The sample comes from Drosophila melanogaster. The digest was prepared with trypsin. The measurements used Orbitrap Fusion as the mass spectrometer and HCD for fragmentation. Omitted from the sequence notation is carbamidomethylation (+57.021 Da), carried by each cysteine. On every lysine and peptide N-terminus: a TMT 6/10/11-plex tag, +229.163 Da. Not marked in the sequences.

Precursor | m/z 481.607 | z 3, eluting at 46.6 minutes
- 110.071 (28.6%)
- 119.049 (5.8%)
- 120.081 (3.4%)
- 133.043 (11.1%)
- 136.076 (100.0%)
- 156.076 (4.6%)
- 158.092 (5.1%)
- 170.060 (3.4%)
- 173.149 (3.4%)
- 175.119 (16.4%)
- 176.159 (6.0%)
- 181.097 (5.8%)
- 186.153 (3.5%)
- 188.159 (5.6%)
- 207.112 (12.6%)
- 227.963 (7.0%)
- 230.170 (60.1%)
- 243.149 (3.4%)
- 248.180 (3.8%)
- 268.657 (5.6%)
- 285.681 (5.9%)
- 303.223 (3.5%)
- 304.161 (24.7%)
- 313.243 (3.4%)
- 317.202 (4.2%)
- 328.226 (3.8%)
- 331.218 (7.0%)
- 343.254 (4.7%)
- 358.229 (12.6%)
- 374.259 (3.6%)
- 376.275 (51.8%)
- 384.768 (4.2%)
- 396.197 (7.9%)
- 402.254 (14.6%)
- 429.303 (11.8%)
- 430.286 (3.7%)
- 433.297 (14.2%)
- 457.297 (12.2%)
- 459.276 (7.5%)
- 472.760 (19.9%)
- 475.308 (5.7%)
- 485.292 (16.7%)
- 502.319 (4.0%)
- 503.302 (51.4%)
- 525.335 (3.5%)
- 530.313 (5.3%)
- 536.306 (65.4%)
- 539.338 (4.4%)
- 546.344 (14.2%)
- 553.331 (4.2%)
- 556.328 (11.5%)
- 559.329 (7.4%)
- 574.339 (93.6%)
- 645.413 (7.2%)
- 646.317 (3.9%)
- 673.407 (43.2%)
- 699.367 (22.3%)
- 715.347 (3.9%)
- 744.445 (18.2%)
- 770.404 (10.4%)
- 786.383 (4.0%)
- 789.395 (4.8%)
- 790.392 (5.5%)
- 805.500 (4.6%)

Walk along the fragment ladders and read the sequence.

Precursor m/z 481.607 at 3+ works out to 1441.799 Da neutral mass.

Starting from water plus a proton (19.018), the y series reads from the C-terminus:
y1 376.275: +357.257 = K(+229.16)
y2 536.306: +160.031 = C(+57.02)
y3 699.367: +163.061 = Y
y4 770.404: +71.037 = A
Taking the last y ion from MH+ leaves 672.40 = an unread stretch

Stepping through the b ions from the N-terminus, beginning from a proton (1.007):
b1 331.218: +330.211 = T with the terminal +229.16
b2 402.254: +71.036 = A
b3 503.302: +101.048 = T
b4 574.339: +71.037 = A
b5 673.407: +99.068 = V
b6 744.445: +71.038 = A
From the end of the b ladder to the whole peptide (MH+, less water): 680.35 = an unread stretch

Sequence matched: TATAVAYCK (theoretical mass 1441.800 Da).

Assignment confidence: 99%
Assignments:
| m/z | ion |
|---|---|
| 133.043 | imm C(cam) |
| 136.076 | imm Y |
| 230.170 | cleaved tag |
| 268.657 | y2++ |
| 303.223 | a1 |
| 331.218 | b1 |
| 374.259 | a2 |
| 376.275 | y1 |
| 402.254 | b2 |
| 475.308 | a3 |
| 485.292 | b3-H2O |
| 503.302 | b3 |
| 536.306 | y2 |
| 546.344 | a4 |
| 556.328 | b4-H2O |
| 574.339 | b4 |
| 645.413 | a5 |
| 673.407 | b5 |
| 699.367 | y3 |
| 744.445 | b6 |
| 770.404 | y4 |